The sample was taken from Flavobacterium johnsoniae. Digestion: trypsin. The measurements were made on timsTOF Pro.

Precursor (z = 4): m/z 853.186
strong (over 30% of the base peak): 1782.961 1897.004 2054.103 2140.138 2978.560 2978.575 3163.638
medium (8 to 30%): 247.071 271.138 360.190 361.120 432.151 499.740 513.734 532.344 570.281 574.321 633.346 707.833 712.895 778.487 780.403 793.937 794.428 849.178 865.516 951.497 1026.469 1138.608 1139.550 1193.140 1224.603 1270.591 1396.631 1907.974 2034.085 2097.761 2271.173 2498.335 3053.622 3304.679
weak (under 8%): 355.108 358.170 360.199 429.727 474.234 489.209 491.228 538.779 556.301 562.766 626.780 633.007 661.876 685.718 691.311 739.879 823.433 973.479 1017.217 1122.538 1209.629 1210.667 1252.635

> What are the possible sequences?
DMNAGSVHTLIMSGVNPVYTLADSASFVSGLKK (99%)

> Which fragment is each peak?
b2+ at 247.071, internal GVN at 271.138, internal SGVN at 358.170, internal PVY at 360.190, b3+ at 361.120, b4+ at 432.151, internal NPVY at 474.234, b10++ at 513.734, y5+ at 532.344, b11++ at 570.281, internal PVYTL at 574.321, y18+++ at 633.007, y18+++ M+1 at 633.346, y13++ at 661.876, b14++ at 707.833, y7+ at 778.487, y15++ at 793.937, y8+ at 865.516, y30+++ at 1017.217, b10+ at 1026.469, b11-NH3+ at 1122.538, y11+ at 1138.608, b11+ at 1139.550, y12+ at 1209.629, b12+ at 1270.591, b14-H2O+ at 1396.631, y17+ at 1782.961, y18+ at 1897.004, y21+ at 2140.138, y22+ at 2271.173, y29+ at 2978.560, y31+ at 3163.638

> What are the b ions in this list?
b2, b3, b4, b10, b11, b12 and b14.

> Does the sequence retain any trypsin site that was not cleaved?
n = 1; after K32.